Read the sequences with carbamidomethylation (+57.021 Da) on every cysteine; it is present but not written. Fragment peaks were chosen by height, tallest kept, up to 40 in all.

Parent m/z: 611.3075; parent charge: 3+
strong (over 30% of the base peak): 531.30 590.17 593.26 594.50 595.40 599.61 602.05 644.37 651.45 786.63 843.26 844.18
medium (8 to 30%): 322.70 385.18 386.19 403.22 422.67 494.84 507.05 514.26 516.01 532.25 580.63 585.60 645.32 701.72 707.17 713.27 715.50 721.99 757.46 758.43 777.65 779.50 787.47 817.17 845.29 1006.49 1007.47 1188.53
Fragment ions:
| m/z | ion |
|---|---|
| 1188.53 | y10 |
| 594.50 | y10++ |
| 651.45 | y11++ +L |
| 786.63 | y14++ +GGR |
| 531.30 | b5 |
| 644.37 | b6 +L |
| 322.70 | b6++ |
| 715.50 | b7 +A |
| 590.17 | b11++ |
| 514.26 | b5-NH3 |
| 843.26 | y15++ or b15++ |
| 532.25 | b5 isotope |
| 645.32 | b6 isotope |
Sequences that fit:
1. FLGGRLAM[Oxidation]M[Oxidation]LGFTEEK 80%
2. VRQFLAEYHEHQM[Oxidation]K 5%
Observed mass: 1830.901 Da

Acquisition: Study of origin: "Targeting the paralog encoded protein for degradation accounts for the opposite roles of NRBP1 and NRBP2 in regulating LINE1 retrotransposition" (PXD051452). The sample material stems from Homo sapiens. The sample: strain: MCF-7; material: cells; extract: immunoprecipitate, in-gel trypsin digest. Peptides were produced with trypsin as the protease. Expect fragment mass errors of up to 0.5 m/z.